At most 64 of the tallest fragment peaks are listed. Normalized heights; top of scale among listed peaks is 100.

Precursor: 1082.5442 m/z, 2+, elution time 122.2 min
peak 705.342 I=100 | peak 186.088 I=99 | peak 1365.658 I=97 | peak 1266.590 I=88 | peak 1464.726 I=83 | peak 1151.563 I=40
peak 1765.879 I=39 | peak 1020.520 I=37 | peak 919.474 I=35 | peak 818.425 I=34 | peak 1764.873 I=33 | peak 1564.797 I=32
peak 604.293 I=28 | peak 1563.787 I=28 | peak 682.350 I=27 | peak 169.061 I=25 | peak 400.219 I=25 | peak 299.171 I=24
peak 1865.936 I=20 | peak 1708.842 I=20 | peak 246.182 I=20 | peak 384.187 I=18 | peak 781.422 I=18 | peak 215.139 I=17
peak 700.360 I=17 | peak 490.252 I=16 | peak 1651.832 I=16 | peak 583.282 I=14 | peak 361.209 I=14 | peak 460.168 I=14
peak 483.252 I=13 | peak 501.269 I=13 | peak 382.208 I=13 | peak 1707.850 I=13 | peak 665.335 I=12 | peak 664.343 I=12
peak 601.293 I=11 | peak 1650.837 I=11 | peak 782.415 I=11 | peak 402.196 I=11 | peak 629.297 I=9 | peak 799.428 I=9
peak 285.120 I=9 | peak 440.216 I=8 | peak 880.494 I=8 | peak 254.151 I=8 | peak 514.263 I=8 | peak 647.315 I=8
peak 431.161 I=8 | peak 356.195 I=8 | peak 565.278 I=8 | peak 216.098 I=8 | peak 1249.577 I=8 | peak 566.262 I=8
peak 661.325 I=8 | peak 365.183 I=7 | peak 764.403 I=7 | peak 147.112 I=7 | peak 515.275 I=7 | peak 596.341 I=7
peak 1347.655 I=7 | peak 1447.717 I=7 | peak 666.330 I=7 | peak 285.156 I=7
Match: GQLTGGSVVVDMTTITNEDVK
Conf.: 99%
Next best: none close
PTMs: none; Elemental formula: C90H154N24O35S; Monoisotopic mass: 2163.0729 Da; Precursor mass error: +0.4 ppm; Share of listed intensity explained: 84%; Backbone bonds with an ion: 19 of 20; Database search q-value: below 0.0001; Taxon: Bdellovibrio bacteriovorus; Precursor neutral mass: 2163.074 Da; Order not shown by the fragments: G1-Q2
Peak assignments:
- 705.342: y6
- 186.088: b2
- 1365.658: y12
- 1266.590: y11
- 1464.726: y13
- 1151.563: y10
- 1765.879: y17 iso1
- 1020.520: y9
- 919.474: y8
- 818.425: y7
- 1764.873: y17
- 1564.797: y14 iso1
- 604.293: y5
- 1563.787: y14
- 682.350: b8-H2O
- 169.061: b2-NH3
- 400.219: b4
- 299.171: b3
- 1865.936: y18
- 1708.842: y16 iso1
- 246.182: y2
- 781.422: b9-H2O
- 215.139: LT internal
- 700.360: b8
- 490.252: y4
- 1651.832: y15 iso1
- 583.282: b7-H2O
- 361.209: y3
- 460.168: TNED internal
- 382.208: b4-H2O
- 1707.850: y16
- 601.293: b7
- 1650.837: y15
- 799.428: b9
- 440.216: b5-NH3
- 880.494: b10-H2O
- 514.263: b6
- 216.098: TN internal
- 147.112: y1
- 1347.655: y12-H2O

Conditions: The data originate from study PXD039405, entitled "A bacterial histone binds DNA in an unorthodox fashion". Conditions of this sample: organism: Bdellovibrio bacteriovorus; material: cells; extract: whole cell extract; method: Q Exactive, HCD, 120 min gradient. Digested with trypsin. Fragment ions were generated by HCD.